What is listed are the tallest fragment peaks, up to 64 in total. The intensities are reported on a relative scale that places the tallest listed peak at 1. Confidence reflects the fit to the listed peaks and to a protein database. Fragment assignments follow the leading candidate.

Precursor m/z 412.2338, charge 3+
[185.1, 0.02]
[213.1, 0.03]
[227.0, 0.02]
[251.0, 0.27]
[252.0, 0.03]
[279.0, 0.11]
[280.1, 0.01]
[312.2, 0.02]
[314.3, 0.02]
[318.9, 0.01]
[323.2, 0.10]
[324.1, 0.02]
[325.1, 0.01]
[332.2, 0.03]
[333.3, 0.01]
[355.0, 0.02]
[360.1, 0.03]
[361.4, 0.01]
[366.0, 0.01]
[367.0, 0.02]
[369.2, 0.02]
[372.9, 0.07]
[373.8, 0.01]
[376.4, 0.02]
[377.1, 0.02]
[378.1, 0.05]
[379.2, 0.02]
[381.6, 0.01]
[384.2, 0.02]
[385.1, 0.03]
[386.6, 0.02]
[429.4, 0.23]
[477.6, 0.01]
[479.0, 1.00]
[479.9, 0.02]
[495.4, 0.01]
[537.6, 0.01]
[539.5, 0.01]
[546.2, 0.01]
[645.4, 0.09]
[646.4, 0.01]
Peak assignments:
a2 251.0
b2 279.0
y5++ 323.2
b3-H2O 360.1
y6++ 372.9
b3 378.1
b3 isotope 379.2
y7++ 429.4
y8++ 479.0
y5 645.4
y5 isotope 646.4
Best candidate: DYVLVPC[Carbamidomethyl]KLK [strong, 90%]
Explained intensity: 80%
Cleavages seen: 4 of 9
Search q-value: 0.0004
Neutral mass: 1233.680 Da

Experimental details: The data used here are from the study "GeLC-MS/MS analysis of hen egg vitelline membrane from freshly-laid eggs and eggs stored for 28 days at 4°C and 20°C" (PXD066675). Species sampled: Gallus gallus. Sample details: strain: Lohmann Tradition laying hens; material: egg vitelline membrane; time: 0 days (freshly laid); treatment: none (freshly laid). Peptides were generated by digestion with trypsin. The instrument was LTQ Orbitrap Velos. MS2 resolution: low (0.5 m/z tolerance).